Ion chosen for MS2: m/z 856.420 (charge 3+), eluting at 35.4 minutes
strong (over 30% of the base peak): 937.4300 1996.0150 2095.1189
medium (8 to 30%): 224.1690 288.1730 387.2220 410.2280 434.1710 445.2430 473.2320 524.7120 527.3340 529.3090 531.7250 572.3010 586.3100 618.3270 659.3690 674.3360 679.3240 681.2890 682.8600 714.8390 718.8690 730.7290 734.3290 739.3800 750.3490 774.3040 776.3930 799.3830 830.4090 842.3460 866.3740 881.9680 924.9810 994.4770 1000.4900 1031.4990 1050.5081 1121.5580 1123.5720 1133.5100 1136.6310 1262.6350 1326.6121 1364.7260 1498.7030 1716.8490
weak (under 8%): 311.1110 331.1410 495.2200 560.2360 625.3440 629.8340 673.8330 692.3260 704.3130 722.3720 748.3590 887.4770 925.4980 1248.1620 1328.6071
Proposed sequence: TQSGNPQEFAALTTALAEYQDPSK, probability 0.60 / other, probability 0.40
Measured neutral mass: 2566.238 Da
Fragment annotation:
y13++ 718.8690
y7+ 866.3740
y8+ 937.4300
y19-H2O++ 1031.4990
y9+ 1050.5081
y10+ 1121.5580
b13-NH3+ 1328.6071

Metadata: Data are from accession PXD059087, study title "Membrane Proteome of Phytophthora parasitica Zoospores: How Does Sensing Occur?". Derived from Phytophthora nicotianae. Experimental condition: material: zoospore flagella membrane fraction; time: zoospore stage; medium: V8 liquid medium, then 2% water agar for 7 days, zoospores released in water; extract: membrane-enriched (Mem-PER), SDS-PAGE gel band in-gel tryptic digest. For digestion, trypsin was used. Data were collected on timsTOF Pro.